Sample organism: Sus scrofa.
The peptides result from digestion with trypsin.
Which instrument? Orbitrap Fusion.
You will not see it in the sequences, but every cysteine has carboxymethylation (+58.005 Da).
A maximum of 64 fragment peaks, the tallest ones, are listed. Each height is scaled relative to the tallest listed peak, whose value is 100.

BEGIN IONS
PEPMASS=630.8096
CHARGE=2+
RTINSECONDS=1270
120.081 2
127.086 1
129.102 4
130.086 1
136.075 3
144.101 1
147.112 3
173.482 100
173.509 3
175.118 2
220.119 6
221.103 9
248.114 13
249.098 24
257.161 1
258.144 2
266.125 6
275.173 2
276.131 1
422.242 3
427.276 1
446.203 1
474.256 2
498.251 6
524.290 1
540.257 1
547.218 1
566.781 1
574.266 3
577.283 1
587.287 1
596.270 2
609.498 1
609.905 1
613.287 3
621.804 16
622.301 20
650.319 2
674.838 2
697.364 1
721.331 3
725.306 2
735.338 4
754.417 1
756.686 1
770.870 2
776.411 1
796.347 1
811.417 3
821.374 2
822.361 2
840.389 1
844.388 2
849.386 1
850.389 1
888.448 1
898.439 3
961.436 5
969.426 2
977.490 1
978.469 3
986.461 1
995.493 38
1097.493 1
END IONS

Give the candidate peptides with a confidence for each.
QHPSNFQFQK (99%)

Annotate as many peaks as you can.
120.081 imm F; 129.102 y1-H2O; 130.086 y1-NH3; 147.112 y1; 248.114 b2-H2O; 249.098 b2-NH3; 257.161 y2-H2O; 258.144 y2-NH3; 266.125 b2; 275.173 y2; 422.242 y3; 446.203 internal-PSNF; 498.251 y8^2; 547.218 b5-NH3; 566.781 y9^2; 574.266 internal-PSNFQ; 621.804 prec-H2O^2; 622.301 prec-NH3^2; 697.364 y5; 721.331 internal-PSNFQF; 811.417 y6; 821.374 b7-H2O; 822.361 b7-NH3; 898.439 y7; 969.426 b8-NH3; 977.490 y8-H2O; 978.469 y8-NH3; 986.461 b8; 995.493 y8; 1097.493 b9-NH3

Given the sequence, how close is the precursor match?
The computed m/z is 630.8096; the error is therefore -0.1 ppm.

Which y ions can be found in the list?
y1, y2, y3, y5, y6, y7, y8 and y9.

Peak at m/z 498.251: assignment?
m/z 498.251 is identified as y8^2, representing the last 8 residues (PSNFQFQK), charge 2+.